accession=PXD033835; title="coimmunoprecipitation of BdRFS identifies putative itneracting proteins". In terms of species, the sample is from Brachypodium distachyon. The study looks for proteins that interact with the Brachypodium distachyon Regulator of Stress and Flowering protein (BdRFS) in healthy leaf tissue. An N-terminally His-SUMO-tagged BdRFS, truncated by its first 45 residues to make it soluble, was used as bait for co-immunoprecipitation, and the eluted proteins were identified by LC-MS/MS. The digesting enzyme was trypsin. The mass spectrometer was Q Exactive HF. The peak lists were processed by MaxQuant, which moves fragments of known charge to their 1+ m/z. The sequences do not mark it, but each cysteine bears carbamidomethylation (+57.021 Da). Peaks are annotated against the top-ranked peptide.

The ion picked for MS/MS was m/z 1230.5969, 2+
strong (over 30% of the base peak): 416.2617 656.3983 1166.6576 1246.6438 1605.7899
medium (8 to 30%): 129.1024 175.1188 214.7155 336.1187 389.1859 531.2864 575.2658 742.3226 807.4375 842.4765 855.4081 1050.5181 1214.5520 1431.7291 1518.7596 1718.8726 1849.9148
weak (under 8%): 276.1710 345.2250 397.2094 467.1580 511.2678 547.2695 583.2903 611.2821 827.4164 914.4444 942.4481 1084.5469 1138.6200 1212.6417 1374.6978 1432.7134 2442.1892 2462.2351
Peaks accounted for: 175.1188 y1; 276.1710 b2; 336.1187 DGY internal; 345.2250 y3; 416.2617 y4; 467.1580 DGYM internal; 531.2864 y5; 583.2903 a5; 611.2821 b5; 742.3226 b6; 807.4375 y7; 827.4164 a7; 855.4081 b7; 914.4444 a8; 942.4481 b8; 1050.5181 y9; 1214.5520 b11; 1246.6438 y11; 1374.6978 y12; 1431.7291 y13; 1518.7596 y14; 1605.7899 y15; 1718.8726 y16; 1849.9148 y17
Proposed sequence: FKDGYMISSGQPVNEYIDAAVR
Conf.: confident, 99%
Modifications: none | Precursor mass error: +0.1 ppm | Share of listed intensity explained: 54% | Backbone bonds with an ion: 14 of 21 | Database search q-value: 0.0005 | Source protein: 30S ribosomal protein S3, chloroplastic (LOC100829722, I1I1A9) | Position in protein: 152-173 | Species: Brachypodium distachyon